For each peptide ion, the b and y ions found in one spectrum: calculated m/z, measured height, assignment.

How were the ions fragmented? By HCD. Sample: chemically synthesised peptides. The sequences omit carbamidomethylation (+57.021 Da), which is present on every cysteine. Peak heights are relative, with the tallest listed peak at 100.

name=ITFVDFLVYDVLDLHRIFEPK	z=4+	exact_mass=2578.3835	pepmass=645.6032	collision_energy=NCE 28
mz | Abundance | Ion
---: | ---: | ---:
147.11 | 4 | y1
215.14 | 19 | b2
244.17 | 22 | y2
373.21 | 2 | y3
520.31 | 2 | y8 2+
548.96 | 12 | y13 3+
576.30 | 3 | b5
577.82 | 8 | y9 2+
581.99 | 2 | y14 3+
633.36 | 1 | y5
634.36 | 20 | y10 2+
668.70 | 2 | y16 3+
683.90 | 22 | y11 2+
723.37 | 17 | b6
741.41 | 44 | y12 2+
789.09 | 2 | y19 3+
789.46 | 4 | y6
822.94 | 100 | y13 2+
836.46 | 12 | b7
872.48 | 44 | y14 2+
929.02 | 15 | y15 2+
935.52 | 4 | b8
1002.55 | 8 | y16 2+
1039.60 | 2 | y8
1060.06 | 34 | y17 2+
1109.60 | 12 | y18 2+
1154.63 | 2 | y9

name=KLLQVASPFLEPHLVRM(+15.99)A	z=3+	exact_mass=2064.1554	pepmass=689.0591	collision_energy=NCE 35
mz | Abundance | Ion
---: | ---: | ---:
237.09 | 3 | y2
242.19 | 19 | b2
327.22 | 4 | b6 2+
355.27 | 18 | b3
370.74 | 8 | b7 2+
371.71 | 51 | y6 2+
393.19 | 17 | y3
419.26 | 10 | b8 2+
420.23 | 100 | y7 2+
483.33 | 8 | b4
484.75 | 3 | y8 2+
492.26 | 27 | y4
492.80 | 3 | b9 2+
549.34 | 3 | b10 2+
582.40 | 15 | b5
605.34 | 41 | y5
614.83 | 4 | y10 2+
653.43 | 12 | b6
662.39 | 3 | b12 2+
663.36 | 33 | y11 2+
706.87 | 14 | y12 2+
730.92 | 4 | b13 2+
740.47 | 37 | b7
742.40 | 24 | y6
791.92 | 6 | y14 2+
837.52 | 3 | b8
839.46 | 83 | y7
855.95 | 3 | y15 2+
912.50 | 3 | y16 2+
968.50 | 18 | y8
984.59 | 33 | b9
1081.58 | 9 | y9
1097.67 | 8 | b10
1226.71 | 8 | b11
1228.65 | 3 | y10
1325.70 | 4 | y11

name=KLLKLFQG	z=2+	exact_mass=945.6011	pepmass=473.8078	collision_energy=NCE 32
mz | Abundance | Ion
---: | ---: | ---:
204.10 | 56 | y2
242.19 | 56 | b2
351.17 | 31 | y3
353.22 | 16 | y6 2+
355.27 | 84 | b3
372.26 | 19 | b6 2+
436.29 | 6 | b7 2+
464.25 | 12 | y4
483.37 | 16 | b4
592.35 | 50 | y5
596.45 | 12 | b5
705.43 | 100 | y6
818.51 | 56 | y7